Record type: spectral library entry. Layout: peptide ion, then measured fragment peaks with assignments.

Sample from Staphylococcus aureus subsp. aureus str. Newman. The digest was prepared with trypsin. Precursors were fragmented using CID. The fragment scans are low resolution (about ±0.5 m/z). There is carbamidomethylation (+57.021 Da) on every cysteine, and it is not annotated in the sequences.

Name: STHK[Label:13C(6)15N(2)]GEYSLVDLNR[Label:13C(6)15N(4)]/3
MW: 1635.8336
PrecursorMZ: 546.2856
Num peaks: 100
245.26 45
268.18 42
299.22 44 y2
304.11 27
313.75 73
326.16 28 b3
370.34 33
374.30 53
392.31 47
402.40 28
403.34 31
406.39 96 b7^2
410.24 29
412.33 239 y3
413.49 42 y3+i
431.41 32
433.33 33
435.68 41
440.80 119 b8-H2O^2
449.78 234 b8^2
453.95 31
462.46 35
465.66 34
466.50 35
467.44 27
474.47 84
475.49 28
476.59 37
477.55 38
479.60 37
482.59 28
483.56 286
487.59 30
488.55 137
489.45 49
491.71 29
492.38 289
496.61 92
497.36 473 b9-H2O^2
498.48 33
499.36 33
501.37 85 b5-H2O
502.84 340
504.29 36
505.66 106
506.36 775 b9^2
510.44 177
511.54 35
514.44 44
515.49 38
516.75 36
517.48 150 y13^3
518.56 72
519.65 97
523.08 81
524.13 98
525.07 49
526.41 58
527.39 999 y4
528.50 301 y4+i
529.45 43
530.30 45
531.09 35
532.18 58
533.19 99
534.36 192
537.10 286
537.91 75
555.71 97
559.87 72 y9^2
604.39 42
613.41 267 b11^2
616.45 94
617.49 76
625.50 140
626.44 991 y5
627.51 89 y5+i
643.41 30
648.42 46 b6
656.17 83
661.62 32
669.85 69
690.16 33
693.14 35
716.15 50
724.28 109
725.09 263 y12^2
727.15 35
739.57 152 y6
740.61 28 y6+i
761.89 28
811.45 104 b7
813.52 32
823.62 51
824.50 47
826.57 54 y7
863.56 33
880.56 33
898.50 99 b8
1011.67 86 b9
Est. probability: 0.99

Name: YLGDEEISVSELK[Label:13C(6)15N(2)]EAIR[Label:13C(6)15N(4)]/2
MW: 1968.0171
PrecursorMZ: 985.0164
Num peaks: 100
354.14 30
369.24 50 y3
415.36 23
431.24 30 b4-H2O
445.27 19
449.24 43 b4
480.47 23
498.42 130 y4
499.28 31 y4+i
516.27 28
517.27 27
526.25 19
544.28 38
560.22 28 b5-H2O
578.27 28 b5
599.41 25
631.77 47
633.53 21
634.42 105 y5
657.30 36
661.18 21
662.25 33
679.31 26 a6
689.09 33
696.45 36 y12^2
706.67 22
707.42 70 b6
708.35 22 b6+i
729.43 19 y6-H2O
745.76 28
746.45 22
747.50 151 y6
748.38 40 y6+i
751.74 82
760.87 263 y13^2
761.53 26
774.37 29
775.41 39
776.37 31
792.50 62 a7
802.43 47 b7-H2O
812.53 29
818.56 41 y14^2
820.42 71 b7
837.23 20
838.04 70
843.92 19
847.02 486 y15^2
858.45 24
863.12 27
875.44 51
876.57 116 y7
878.64 19
889.38 37 b8-H2O
893.27 29
903.59 94 y16^2
905.49 25
907.54 35 b8
927.66 22
928.64 21
945.70 51
949.59 30
953.17 24
960.73 27
961.80 41
962.74 186
963.61 770 y8
964.58 92 y8+i
966.78 142
967.59 91
970.20 22
1001.87 26
1059.53 21
1061.78 39
1062.67 275 y9
1063.69 29 y9+i
1112.49 21
1131.64 60 y10-H2O
1148.86 206
1149.75 999 y10
1150.71 184 y10+i
1244.79 21 y11-H2O
1261.86 70
1262.85 415 y11
1263.83 55 y11+i
1340.82 22
1341.93 34
1390.89 28
1391.92 160 y12
1393.03 26 y12+i
1471.83 19 b13
1520.37 37
1521.01 51 y13
1521.90 21 y13+i
1582.80 25 b14-H2O
1600.93 50 b14
1671.91 21 b15
1692.94 85 y15
1784.92 57 b16
1785.85 20 b16+i
Est. probability: 0.99

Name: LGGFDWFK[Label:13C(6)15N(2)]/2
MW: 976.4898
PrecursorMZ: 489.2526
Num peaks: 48
143.06 16
155.06 27 y1
171.09 117 b2
228.15 28 b3
233.23 11
261.20 15
262.14 19
289.03 11
302.15 52
306.31 13
317.22 13
320.22 17
330.25 12
334.24 16
342.08 16
347.18 113 a4
375.16 31 b4
377.23 15
404.03 30
430.45 13
432.49 13
437.62 11
444.30 36
445.30 14
453.27 15
461.41 15
462.33 31 a5
471.35 76 y3-NH3
472.26 33
480.15 71
480.86 14
602.48 29
603.37 249 y4
613.77 35
658.40 14
676.37 37 b6
716.52 36
750.41 125 y5
795.49 20
805.47 26 b7-H2O
806.53 88
807.47 999 y6
808.64 10 y6+i
823.46 101 b7
863.66 83
864.50 920 y7
865.31 26 y7+i
874.56 17
Est. probability: 0.99